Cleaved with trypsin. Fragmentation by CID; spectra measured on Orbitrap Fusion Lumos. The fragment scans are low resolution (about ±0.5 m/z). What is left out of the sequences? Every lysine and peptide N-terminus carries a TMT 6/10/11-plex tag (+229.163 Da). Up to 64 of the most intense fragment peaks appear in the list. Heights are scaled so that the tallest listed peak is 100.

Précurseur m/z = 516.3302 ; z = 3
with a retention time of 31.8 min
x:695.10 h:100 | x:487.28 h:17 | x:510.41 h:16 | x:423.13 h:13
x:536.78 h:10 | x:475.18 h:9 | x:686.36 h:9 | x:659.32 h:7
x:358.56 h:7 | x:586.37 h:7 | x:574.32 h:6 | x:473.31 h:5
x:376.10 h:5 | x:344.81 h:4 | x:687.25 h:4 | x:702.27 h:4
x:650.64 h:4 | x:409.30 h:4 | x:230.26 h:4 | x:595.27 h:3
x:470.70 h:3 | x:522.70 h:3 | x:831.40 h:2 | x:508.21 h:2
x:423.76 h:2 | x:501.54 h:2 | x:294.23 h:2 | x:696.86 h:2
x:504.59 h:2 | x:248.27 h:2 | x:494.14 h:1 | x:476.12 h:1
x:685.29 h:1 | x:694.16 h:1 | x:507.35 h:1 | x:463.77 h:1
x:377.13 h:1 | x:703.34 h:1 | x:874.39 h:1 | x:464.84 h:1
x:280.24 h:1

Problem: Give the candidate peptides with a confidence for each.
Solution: EKENLVK - fairly high; else ENLVKEK - very low

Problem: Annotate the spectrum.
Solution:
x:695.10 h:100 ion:none | x:487.28 h:17 ion:none | x:510.41 h:16 ion:precursor-H2O^3 | x:423.13 h:13 ion:b3^2
x:536.78 h:10 ion:b5^2 | x:475.18 h:9 ion:y2 | x:686.36 h:9 ion:none | x:659.32 h:7 ion:none
x:358.56 h:7 ion:b2^2 | x:586.37 h:7 ion:none | x:574.32 h:6 ion:none | x:473.31 h:5 ion:none
x:376.10 h:5 ion:y1 | x:344.81 h:4 ion:none | x:687.25 h:4 ion:none | x:702.27 h:4 ion:y4
x:650.64 h:4 ion:none | x:409.30 h:4 ion:none | x:230.26 h:4 ion:none | x:595.27 h:3 ion:none
x:470.70 h:3 ion:none | x:522.70 h:3 ion:none | x:831.40 h:2 ion:y5 | x:508.21 h:2 ion:none
x:423.76 h:2 ion:none | x:501.54 h:2 ion:none | x:294.23 h:2 ion:none | x:696.86 h:2 ion:none
x:504.59 h:2 ion:none | x:248.27 h:2 ion:none | x:494.14 h:1 ion:none | x:476.12 h:1 ion:y2 iso1
x:685.29 h:1 ion:none | x:694.16 h:1 ion:none | x:507.35 h:1 ion:none | x:463.77 h:1 ion:none
x:377.13 h:1 ion:y1 iso1 | x:703.34 h:1 ion:y4 iso1 | x:874.39 h:1 ion:none | x:464.84 h:1 ion:none
x:280.24 h:1 ion:none

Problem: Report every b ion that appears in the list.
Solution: b2, b3 and b5.